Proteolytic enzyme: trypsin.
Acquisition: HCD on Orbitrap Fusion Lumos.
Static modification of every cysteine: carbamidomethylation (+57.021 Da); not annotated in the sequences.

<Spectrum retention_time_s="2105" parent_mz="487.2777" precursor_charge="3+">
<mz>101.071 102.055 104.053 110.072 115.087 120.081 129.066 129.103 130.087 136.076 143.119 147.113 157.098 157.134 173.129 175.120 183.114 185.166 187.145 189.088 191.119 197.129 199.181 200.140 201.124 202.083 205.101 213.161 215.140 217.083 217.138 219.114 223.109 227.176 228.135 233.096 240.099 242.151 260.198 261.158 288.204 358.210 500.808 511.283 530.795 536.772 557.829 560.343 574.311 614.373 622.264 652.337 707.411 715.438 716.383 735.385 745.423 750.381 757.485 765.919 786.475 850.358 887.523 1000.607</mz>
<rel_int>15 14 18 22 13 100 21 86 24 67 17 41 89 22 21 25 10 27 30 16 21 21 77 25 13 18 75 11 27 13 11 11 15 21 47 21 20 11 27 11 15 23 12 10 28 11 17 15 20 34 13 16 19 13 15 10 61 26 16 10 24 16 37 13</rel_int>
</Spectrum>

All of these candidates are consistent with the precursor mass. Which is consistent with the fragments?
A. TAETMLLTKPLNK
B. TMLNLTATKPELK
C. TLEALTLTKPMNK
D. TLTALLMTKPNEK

The answer is B. b and y ions matched to peaks: 2 for A, 10 for B, 3 for C and 3 for D.

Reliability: near certain
Peaks accounted for: y1-H2O (129.103), a2 (205.101), y1 (147.113), y8 (887.523), y11^2 (614.373), y2 (260.198), y7 (786.475), y1-NH3 (130.087), b2 (233.096), imm M (104.053), y10^2 (557.829), imm E (102.055), y6 (715.438), y9 (1000.607), y9^2 (500.808)